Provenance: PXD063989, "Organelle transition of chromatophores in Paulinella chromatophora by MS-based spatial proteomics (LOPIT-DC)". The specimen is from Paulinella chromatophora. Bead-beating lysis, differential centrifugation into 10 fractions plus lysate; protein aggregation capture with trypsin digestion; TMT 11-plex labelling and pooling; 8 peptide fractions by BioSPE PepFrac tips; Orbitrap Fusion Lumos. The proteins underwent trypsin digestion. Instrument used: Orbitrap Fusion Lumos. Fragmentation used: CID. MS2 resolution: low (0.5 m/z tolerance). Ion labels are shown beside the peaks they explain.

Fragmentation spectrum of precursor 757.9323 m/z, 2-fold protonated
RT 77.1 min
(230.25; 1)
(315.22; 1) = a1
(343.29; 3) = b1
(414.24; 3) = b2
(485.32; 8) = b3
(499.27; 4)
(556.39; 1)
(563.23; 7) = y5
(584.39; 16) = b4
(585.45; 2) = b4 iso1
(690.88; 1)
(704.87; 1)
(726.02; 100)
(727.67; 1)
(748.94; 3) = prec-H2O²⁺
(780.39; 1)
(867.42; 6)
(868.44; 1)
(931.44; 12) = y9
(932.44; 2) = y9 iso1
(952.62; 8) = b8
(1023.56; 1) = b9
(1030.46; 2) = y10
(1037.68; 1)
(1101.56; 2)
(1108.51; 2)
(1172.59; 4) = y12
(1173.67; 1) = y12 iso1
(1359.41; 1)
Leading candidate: (+229.16)-IAAVPVGDAM(+15.99)LGR (prob. 99%)
Chemical formula: C63[13C]4H116N17[15N]O19S
Theoretical neutral mass: 1513.8489 Da
Mass error: +0.7 ppm
Bonds covered: 6 of 12
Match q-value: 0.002
From protein: ATP synthase subunit alpha (atpA, B1X3Y6)
Location: 95-107
Stretches of unproven order: P5-D8, M10-R13